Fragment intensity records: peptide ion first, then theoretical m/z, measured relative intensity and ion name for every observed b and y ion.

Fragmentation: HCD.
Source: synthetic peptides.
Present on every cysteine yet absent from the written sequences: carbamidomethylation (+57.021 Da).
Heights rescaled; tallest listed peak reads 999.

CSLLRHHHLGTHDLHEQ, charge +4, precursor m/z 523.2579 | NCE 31
782.8811 999 b13(2+) | 147.0764 776 y1 | 839.4232 708 b14(2+) | 522.2565 620 b13(3+) | 641.2889 588 y5 | 767.3981 551 b6 | 521.2616 543 b8(2+) | 648.6517 520 b16(3+)
643.9979 487 y16(3+) | 605.6375 436 b15(3+) | 606.3144 435 b10(2+) | 904.4570 361 b7 | 526.2620 358 y4 | 614.9872 351 y15(3+) | 525.2542 319 y9(2+) | 593.7836 301 y10(2+)
441.8778 279 y11(3+) | 577.8036 278 b9(2+) | 413.1779 276 y3 | 248.0699 239 b2 | 389.6776 230 y6(2+) | 452.7321 215 b7(2+) | 656.8382 205 b11(2+) | 936.4170 188 y8
662.3130 145 y11(2+) | 483.9142 90 b12(3+) | 396.1915 83 y10(3+) | 361.1540 82 b3 | 630.3392 75 b5 | 468.7121 69 y8(2+) | 276.1190 64 y2 | 577.2925 64 y14(3+)

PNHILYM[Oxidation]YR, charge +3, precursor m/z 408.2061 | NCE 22
648.2810 999 y4 | 349.1619 648 b3 | 462.2459 603 b4 | 288.1686 391 b5(2+) | 485.2177 378 y3 | 761.3651 268 y5 | 575.3300 265 b5 | 338.1823 260 y2
324.6441 251 y4(2+) | 563.2791 229 y8(2+) | 231.6266 179 b4(2+) | 381.1862 159 y5(2+) | 506.2577 119 y7(2+) | 369.7003 117 b6(2+) | 437.7282 62 y6(2+) | 175.1190 62 y1
443.2180 56 b7(2+) | 738.3933 45 b6 | 243.1125 23 y3(2+)

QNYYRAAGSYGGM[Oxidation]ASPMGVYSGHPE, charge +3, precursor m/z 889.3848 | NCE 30
1073.4720 999 y10 | 845.3788 327 y8 | 689.2889 293 y6 | 245.1132 261 y2 | 537.2397 237 y10(2+) | 1160.5040 207 y11 | 1231.5413 196 y12 | 1231.5491 196 b11
644.7889 132 b12(2+) | 718.3027 127 y14(2+) | 718.3066 127 b13(2+) | 867.4108 123 b7 | 976.4193 116 y9 | 526.2256 111 y5 | 1288.5706 110 b12 | 1174.5276 108 b10
1011.4643 93 b9 | 439.1936 71 y4 | 243.1088 71 b2 | 580.7557 63 y11(2+) | 797.3412 57 b15(2+) | 753.8251 57 b14(2+) | 406.1721 31 b3 | 1593.6750 30 b15
382.1721 30 y3 | 796.3737 28 b6 | 924.4323 26 b8 | 1212.5228 23 y23(2+) | 1435.5980 22 y14 | 1435.6060 22 b13 | 616.2742 19 y12(2+) | 616.2782 19 b11(2+)

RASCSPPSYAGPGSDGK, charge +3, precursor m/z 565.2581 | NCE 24
617.2889 999 y7 | 562.2402 838 b5 | 560.2675 676 y6 | 566.7671 668 y12(2+) | 539.2427 568 b10(2+) | 688.3260 532 y8 | 567.7535 305 b11(2+) | 1035.4741 267 y11
843.3777 252 b8 | 280.6374 216 y6(2+) | 851.3893 197 y9 | 503.7242 191 b9(2+) | 938.4214 166 y10 | 1006.4411 161 b9 | 309.1481 149 y7(2+) | 330.1501 136 b6(2+)
378.6765 122 b7(2+) | 422.1925 122 b8(2+) | 475.2082 95 b4 | 426.1983 91 y9(2+) | 1134.4996 78 b11 | 463.2147 77 y5 | 1077.4781 69 b10 | 147.1128 57 y1
344.6667 54 y8(2+) | 204.1343 48 y2 | 281.6237 38 b5(2+) | 518.2407 37 y11(2+)

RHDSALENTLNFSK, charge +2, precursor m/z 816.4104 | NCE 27
234.1448 999 y2 | 409.1942 604 b3 | 626.3074 567 b11(2+) | 381.2133 549 y3 | 147.1128 503 y1 | 1398.6760 415 b12 | 699.8417 349 b12(2+) | 1485.7081 333 b13
495.2562 323 y4 | 1251.6077 314 b11

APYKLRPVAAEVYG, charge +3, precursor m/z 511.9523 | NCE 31
598.8430 999 b11(2+) | 648.3771 530 b12(2+) | 239.1026 308 y2 | 1196.6786 140 b11 | 534.3217 118 b10(2+) | 169.0972 60 b2 | 498.8031 43 b9(2+) | 332.1605 24 b3
463.2845 22 b8(2+) | 460.2554 12 b4 | 729.4406 12 b6 | 1295.7471 11 b12 | 1067.6360 11 b10 | 573.3395 10 b5 | 729.9088 9 b13(2+) | 925.5618 8 b8
996.5989 8 b9 | 365.2239 6 b6(2+) | 338.1711 4 y3

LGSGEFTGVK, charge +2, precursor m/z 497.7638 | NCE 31
881.4363 999 y9 | 824.4149 566 y8 | 171.1128 376 b2 | 147.1128 342 y1 | 737.3828 271 y7 | 551.3188 185 y5 | 258.1448 130 b3 | 404.2504 107 y4
680.3614 96 y6 | 303.2027 90 y3 | 246.1812 31 y2 | 412.7111 27 y8(2+)